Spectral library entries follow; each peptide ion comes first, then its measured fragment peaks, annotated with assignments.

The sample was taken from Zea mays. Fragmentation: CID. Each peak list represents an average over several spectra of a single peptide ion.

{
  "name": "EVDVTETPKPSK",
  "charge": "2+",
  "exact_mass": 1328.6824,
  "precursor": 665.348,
  "moz": [201.119, 326.128, 331.191, 344.138, 397.201, 415.211, 425.196, 443.206, 444.238, 459.285, 508.231, 526.242, 544.252, 551.285, 556.336, 600.816, 637.271, 647.329, 655.284, 656.333, 657.382, 673.291, 756.331, 768.413, 774.340, 786.424, 869.460, 886.401, 887.470, 986.539, 987.450, 1101.564, 1116.489],
  "height": [9, 19, 25, 27, 13, 13, 7, 14, 13, 5, 9, 16, 10, 19, 36, 11, 6, 11, 8, 64, 40, 7, 7, 8, 12, 44, 8, 51, 100, 25, 18, 43, 14],
  "annotation": ["a2", "b3-H2O", "y3", "b3", "", "a4", "b4-H2O", "b4", "y8++", "y4", "", "b5-H2O", "b5", "y10++", "y5", "y11++", "", "", "b6-H2O", "precursor-H2O++", "y6", "b6", "b7-H2O", "y7-H2O", "b7", "y7", "y8-H2O", "", "y8", "y9", "", "y10", ""]
}
Assignment confidence: secure, 99%